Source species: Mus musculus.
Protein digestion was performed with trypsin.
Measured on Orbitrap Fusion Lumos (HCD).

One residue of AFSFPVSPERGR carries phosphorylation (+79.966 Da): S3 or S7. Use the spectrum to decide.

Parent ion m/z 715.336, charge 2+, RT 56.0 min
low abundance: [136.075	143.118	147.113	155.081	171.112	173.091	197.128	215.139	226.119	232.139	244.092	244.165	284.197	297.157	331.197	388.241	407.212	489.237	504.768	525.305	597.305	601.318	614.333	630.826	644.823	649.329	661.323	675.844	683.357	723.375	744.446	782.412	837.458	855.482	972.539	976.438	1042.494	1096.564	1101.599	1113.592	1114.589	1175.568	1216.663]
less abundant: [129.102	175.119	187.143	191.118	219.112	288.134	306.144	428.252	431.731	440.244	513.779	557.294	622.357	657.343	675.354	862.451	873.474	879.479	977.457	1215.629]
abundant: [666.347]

The ions b3 at 306.144, y8++ at 489.237 and y8 at 977.457 fit S7 and not S3. Answer: S7 (AFSFPVS[Phospho]PERGR).

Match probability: 0.99
What each peak is: y1 (175.119) | y2 (232.139) | y3 (388.241) | y5 (614.333) | y8 (977.457) | y8++ (489.237) | b2 (219.112) | b3 (306.144) | b6 (649.329) | y5-NH3 (597.305) | y6-H3PO4 (683.357) | y7-H3PO4 (782.412) | y8-H3PO4 (879.479) | y8-H3PO4++ (440.244) | y9-H3PO4++ (513.779) | y10-H3PO4 (1113.592) | y10-H3PO4++ (557.294) | y11-H3PO4++ (630.826) | b3-H2O (288.134) | a2 (191.118) | precursor-H3PO4++ (666.347) | internal-PV (197.128) | y10-H3PO4 13C (1114.589)